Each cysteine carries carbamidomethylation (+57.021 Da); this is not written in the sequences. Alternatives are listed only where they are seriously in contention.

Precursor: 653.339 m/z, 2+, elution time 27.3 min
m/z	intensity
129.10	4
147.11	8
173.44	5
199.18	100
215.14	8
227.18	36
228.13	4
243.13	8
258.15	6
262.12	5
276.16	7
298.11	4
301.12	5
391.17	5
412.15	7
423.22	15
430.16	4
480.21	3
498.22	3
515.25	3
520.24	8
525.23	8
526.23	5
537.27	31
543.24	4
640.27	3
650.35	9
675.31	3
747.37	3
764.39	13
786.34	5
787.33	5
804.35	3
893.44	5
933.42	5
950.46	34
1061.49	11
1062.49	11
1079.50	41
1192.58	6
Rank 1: LLEGENINFEK, probability 0.99
Chemical formula: C58H92N14O20
Matched intensity: 84%
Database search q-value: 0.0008
Source protein: DNA polymerase III, beta subunit (dnaN, D5RAM5)
Order taken from the database: none
Assigned peaks:
- a2, 199.18
- y9, 1079.50
- b2, 227.18
- y8, 950.46
- y4, 537.27
- y3, 423.22
- y6, 764.39
- y9-H2O M+1, 1062.49
- y9-H2O, 1061.49
- y5, 650.35
- int(LE-CO), 215.14
- int(LE), 243.13
- y1, 147.11
- y4-NH3, 520.24
- y2, 276.16
- y10, 1192.58
- y2-H2O, 258.15
- int(GEN), 301.12
- y7, 893.44
- int(NF), 262.12
- y1-H2O, 129.10
- int(NI), 228.13
- y6-NH3, 747.37

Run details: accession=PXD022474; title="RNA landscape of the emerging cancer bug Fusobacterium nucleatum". Sample from Fusobacterium nucleatum subsp. nucleatum ATCC 23726. The sample: strain: ATCC 23726. The proteins were cleaved with trypsin. For these measurements the instrument was Orbitrap Fusion and fragmentation was done by HCD.